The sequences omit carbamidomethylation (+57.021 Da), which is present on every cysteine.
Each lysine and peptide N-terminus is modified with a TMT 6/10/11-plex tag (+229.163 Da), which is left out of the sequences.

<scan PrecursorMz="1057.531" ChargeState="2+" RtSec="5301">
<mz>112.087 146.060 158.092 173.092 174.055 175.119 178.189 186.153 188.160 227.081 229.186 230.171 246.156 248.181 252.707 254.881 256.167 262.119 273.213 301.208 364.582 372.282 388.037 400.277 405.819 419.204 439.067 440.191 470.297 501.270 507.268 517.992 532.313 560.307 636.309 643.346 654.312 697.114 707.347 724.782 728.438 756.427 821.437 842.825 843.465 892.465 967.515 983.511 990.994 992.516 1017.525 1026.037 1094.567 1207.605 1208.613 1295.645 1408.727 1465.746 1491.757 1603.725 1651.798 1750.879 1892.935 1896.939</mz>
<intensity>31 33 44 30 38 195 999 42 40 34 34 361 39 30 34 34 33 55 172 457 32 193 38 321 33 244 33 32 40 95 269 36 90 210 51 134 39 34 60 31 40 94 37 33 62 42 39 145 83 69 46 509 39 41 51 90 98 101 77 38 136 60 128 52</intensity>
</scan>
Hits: {"AVCM[+15.9949]LSNTTAIAEAW[+3.9949]AR": "probable, 90%"}
Formula: C86[13C]4H149N24[15N]O29S2; Calculated monoisotopic mass: 2113.0499 Da; Share of listed intensity explained: 47%; Bonds covered: 10 of 16
Ions assigned: y1 175.119 | y2 246.156 | y4 507.268 | y5 636.309 | y9 992.516 | y11 1207.605 | b1 301.208 | b2 400.277 | b3 560.307 | b4 707.347 | y1-NH3 158.092 | y3-NH3 419.204 | b4-CH4SO 643.346 | b5-CH4SO 756.427 | b6-CH4SO 843.465 | a1 273.213 | a2 372.282 | a3 532.313 | internal-AIA 256.167 | immonium R-NH3 112.087 | whole tag 230.171 | y11 isotope 1208.613

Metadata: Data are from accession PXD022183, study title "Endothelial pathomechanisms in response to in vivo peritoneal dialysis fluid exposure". Biological source: Homo sapiens. Proteins were subjected to digestion with trypsin. Instrument used: Q Exactive. Fragmentation used: HCD.